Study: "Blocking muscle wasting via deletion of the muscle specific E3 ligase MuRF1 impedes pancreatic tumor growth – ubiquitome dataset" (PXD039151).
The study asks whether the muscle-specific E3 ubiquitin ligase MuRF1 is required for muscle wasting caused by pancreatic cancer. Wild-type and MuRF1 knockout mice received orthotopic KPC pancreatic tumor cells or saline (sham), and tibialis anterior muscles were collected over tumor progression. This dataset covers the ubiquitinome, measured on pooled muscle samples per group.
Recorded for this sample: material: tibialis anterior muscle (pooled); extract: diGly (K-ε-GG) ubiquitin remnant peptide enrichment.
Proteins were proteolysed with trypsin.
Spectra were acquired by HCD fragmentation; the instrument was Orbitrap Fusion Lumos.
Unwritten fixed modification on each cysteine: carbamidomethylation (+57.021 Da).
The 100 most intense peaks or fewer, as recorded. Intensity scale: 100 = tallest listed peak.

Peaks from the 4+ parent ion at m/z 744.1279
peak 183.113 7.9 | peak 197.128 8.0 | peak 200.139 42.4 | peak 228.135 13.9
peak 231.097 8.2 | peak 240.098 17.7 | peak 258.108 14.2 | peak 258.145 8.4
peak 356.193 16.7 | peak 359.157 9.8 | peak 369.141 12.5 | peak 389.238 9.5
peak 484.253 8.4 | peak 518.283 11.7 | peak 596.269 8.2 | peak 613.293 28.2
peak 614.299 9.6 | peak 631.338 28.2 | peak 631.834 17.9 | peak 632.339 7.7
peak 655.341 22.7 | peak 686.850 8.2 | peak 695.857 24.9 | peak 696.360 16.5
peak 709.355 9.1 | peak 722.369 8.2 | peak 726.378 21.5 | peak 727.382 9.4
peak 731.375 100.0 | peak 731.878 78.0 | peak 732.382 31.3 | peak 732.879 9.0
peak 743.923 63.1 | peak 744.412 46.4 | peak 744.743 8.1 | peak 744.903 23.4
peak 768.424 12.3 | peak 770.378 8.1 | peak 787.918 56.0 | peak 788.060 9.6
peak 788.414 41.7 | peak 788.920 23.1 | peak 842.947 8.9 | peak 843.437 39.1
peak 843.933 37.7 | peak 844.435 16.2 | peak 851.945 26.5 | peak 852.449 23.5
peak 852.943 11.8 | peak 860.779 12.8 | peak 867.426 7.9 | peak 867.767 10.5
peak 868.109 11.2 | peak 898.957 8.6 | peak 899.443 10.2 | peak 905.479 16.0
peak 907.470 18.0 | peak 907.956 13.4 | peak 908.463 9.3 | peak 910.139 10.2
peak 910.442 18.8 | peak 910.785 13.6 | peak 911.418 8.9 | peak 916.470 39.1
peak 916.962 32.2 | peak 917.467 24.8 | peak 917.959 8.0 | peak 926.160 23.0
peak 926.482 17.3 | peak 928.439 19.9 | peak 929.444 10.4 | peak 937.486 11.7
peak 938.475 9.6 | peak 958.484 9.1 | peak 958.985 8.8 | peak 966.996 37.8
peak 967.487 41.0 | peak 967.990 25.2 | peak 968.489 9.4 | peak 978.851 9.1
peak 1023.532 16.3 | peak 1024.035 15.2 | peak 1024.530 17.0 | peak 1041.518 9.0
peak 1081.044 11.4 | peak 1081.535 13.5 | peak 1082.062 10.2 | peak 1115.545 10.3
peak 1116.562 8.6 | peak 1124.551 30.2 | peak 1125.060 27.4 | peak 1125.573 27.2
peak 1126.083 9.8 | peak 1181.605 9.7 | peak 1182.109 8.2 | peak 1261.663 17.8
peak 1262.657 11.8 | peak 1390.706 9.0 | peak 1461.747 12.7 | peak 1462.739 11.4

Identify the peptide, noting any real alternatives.
NLQQEISDLTEQIAEGGK[GG]HIHELEK - 99%

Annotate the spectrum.
731.375 y12^2+, 731.878 y12^2+ isotope, 787.918 y13^2+, 200.139 a2, 788.414 y13^2+ isotope, 916.470 y15^2+, 843.437 y14-NH3^2+, 966.996 y16^2+, 843.933 y14-NH3^2+ isotope, 732.382 y12^2+ 2nd isotope, 613.293 b5, 631.338 y10^2+, 851.945 y14^2+, 695.857 y11^2+, 852.449 y14^2+ isotope, 788.920 y13^2+ 2nd isotope, 655.341 y5, 726.378 b6, 928.439 b8, 907.470 y15-H2O^2+, 1261.663 y10, 240.098 int. QE-H2O, 1024.530 y17^2+ 2nd isotope, 356.193 b3, 696.360 y11^2+ isotope, 1023.532 y17^2+, 844.435 y14-NH3^2+ 2nd isotope, 905.479 y7, 1024.035 y17^2+ isotope, 258.108 int. QE, 228.135 b2, 907.956 y15-NH3^2+, 1461.747 y12, 768.424 y6, 1262.657 y10 isotope, 518.283 y4, 1462.739 y12 isotope, 1081.044 y18^2+, 929.444 b8 isotope, 359.157 int. TEQ, 614.299 b5 isotope, 389.238 y3, 727.382 b6 isotope, 908.463 y15-NH3^2+ isotope, 709.355 b6-NH3, 958.484 y16-NH3^2+, 1390.706 y11, 732.879 y12^2+ 3rd isotope, 1041.518 b9, 911.418 b8-NH3, 842.947 y14-H2O^2+, 958.985 y16-NH3^2+ isotope, 258.145 y2-H2O, 484.253 b4, 686.850 y11-H2O^2+, 231.097 int. TE, 596.269 b5-NH3, 722.369 y12-H2O^2+